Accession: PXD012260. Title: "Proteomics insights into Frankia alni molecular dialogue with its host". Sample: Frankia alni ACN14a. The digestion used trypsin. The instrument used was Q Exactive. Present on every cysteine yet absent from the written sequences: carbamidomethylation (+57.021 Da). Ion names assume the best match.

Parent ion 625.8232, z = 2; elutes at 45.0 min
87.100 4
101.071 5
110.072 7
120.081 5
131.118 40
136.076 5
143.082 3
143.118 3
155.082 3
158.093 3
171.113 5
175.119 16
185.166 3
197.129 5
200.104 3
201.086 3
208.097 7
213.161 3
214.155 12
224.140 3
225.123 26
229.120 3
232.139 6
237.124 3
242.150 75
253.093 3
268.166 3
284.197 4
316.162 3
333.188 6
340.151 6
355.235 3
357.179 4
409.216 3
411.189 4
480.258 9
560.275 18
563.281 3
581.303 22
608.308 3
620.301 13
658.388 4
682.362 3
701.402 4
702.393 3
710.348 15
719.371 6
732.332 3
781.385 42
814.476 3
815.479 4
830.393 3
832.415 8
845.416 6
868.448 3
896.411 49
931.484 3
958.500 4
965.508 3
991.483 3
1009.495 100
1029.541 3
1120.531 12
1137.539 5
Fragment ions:
| m/z | ion |
|---|---|
| 175.119 | y1+ +R |
| 232.139 | y2+ +G |
| 333.188 | y3+ +T |
| 480.258 | y4+ +F |
| 581.303 | y5+ +T |
| 710.348 | y6+ +E |
| 781.385 | y7+ +A |
| 896.411 | y8+ +D |
| 1009.495 | y9+ +L |
| 242.150 | b2+ +IQ |
| 355.235 | b3+ +L |
| 158.093 | y1-NH3+ |
| 316.162 | y3-NH3+ |
| 991.483 | y9-H2O+ |
| 1120.531 | y10-NH3+ |
| 560.275 | y10-H2O++ |
| 224.140 | b2-H2O+ |
| 225.123 | b2-NH3+ |
| 214.155 | a2+ |
| 201.086 | int AE |
| 229.120 | int LD |
| 357.179 | int QLD |
| 101.071 | immonium Q |
| 120.081 | immonium F |
Interpretation: IQLDAETFTGR (99%)
PTMs: none | Chemical formula: C54H87N15O19 | Matched intensity: 69% | Protein: Epimerase/dehydratase (FRAAL6256, Q0RCE6) | Residues: 304-314 | Species: Frankia alni | Neutral mass: 1249.632 Da | Order not shown by the fragments: I1-Q2